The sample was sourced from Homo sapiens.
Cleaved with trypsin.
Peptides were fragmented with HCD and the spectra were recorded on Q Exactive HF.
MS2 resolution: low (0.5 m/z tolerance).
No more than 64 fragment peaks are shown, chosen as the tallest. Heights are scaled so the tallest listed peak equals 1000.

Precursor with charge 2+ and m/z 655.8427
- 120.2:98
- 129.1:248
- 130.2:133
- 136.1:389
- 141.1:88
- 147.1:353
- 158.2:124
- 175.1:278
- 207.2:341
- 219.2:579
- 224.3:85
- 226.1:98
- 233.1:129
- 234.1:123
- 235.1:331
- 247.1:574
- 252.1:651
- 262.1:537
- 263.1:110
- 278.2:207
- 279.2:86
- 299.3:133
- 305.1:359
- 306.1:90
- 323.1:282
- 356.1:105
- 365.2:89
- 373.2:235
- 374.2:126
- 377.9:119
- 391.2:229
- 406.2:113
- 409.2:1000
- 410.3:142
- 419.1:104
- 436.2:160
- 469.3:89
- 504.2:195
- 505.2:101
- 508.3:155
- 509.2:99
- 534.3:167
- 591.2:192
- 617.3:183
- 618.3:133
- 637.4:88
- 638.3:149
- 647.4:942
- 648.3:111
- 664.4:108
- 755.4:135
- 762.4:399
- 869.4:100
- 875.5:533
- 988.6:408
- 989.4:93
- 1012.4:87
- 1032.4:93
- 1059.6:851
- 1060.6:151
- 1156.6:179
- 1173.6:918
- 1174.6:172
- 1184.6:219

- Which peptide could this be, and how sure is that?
  HNALLDIQSSGR
Match probability: 0.99

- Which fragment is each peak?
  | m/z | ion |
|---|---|
| 175.1 | y(1) |
| 224.3 | a(2) |
| 235.1 | b(2)-NH3 |
| 252.1 | b(2) |
| 305.1 | b(3)-H2O |
| 323.1 | b(3) |
| 406.2 | y(4) |
| 419.1 | b(4)-NH3 |
| 436.2 | b(4) |
| 534.3 | y(5) |
| 647.4 | y(6) |
| 648.3 | y(6) 13C |
| 664.4 | b(6) |
| 762.4 | y(7) |
| 875.5 | y(8) |
| 988.6 | y(9) |
| 989.4 | y(9) 13C |
| 1059.6 | y(10) |
| 1060.6 | y(10) 13C |
| 1156.6 | y(11)-NH3 |
| 1173.6 | y(11) |
| 1174.6 | y(11) 13C |

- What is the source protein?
  Eukaryotic translation initiation factor 3 subunit C-like protein (EIF3CL, B5ME19), residues 631 to 642 (not unique: other genes encoding it, 1).

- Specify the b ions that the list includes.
  b2, b3, b4 and b6.